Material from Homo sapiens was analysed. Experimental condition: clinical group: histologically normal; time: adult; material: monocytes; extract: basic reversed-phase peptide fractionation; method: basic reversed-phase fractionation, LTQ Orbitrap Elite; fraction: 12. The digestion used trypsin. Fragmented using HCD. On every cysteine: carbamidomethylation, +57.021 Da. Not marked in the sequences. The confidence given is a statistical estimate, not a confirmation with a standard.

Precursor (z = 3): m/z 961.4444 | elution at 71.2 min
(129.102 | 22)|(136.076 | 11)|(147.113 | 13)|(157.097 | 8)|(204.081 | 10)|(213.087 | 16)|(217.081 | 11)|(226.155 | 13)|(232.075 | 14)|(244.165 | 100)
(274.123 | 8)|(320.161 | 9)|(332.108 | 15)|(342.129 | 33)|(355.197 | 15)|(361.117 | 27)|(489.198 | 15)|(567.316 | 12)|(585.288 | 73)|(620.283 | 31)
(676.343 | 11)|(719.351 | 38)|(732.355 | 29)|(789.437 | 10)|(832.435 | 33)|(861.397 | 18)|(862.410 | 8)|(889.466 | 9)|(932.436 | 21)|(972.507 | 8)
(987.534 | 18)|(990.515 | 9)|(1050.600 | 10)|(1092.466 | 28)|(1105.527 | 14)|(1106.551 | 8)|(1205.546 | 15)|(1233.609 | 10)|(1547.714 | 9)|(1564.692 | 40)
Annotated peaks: 147.113 y1, 244.165 y2, 585.288 y5, 732.355 y6, 861.397 y7, 932.436 y8, 1092.466 y9, 1205.546 y10, 157.097 b1, 320.161 b2, 620.283 b4, 719.351 b5, 832.435 b6, 1105.527 b9, 1564.692 b13, 226.155 y2-H2O, 355.197 y3-H2O, 129.102 a1, 204.081 internal CA-CO, 213.087 internal PD, 217.081 internal TD, 232.075 internal CA, 274.123 internal LC, 332.108 internal SED, 342.129 internal PDE, 361.117 internal CAE, 489.198 internal EFPD, 136.076 immonium Y
First choice: (+43.01)-LYYHVLGTDQSEDILCAEFPDEPK (0.99)
Mods: carbamylation on the N-terminus | Intensity explained: 85% | Bond coverage: 15 of 23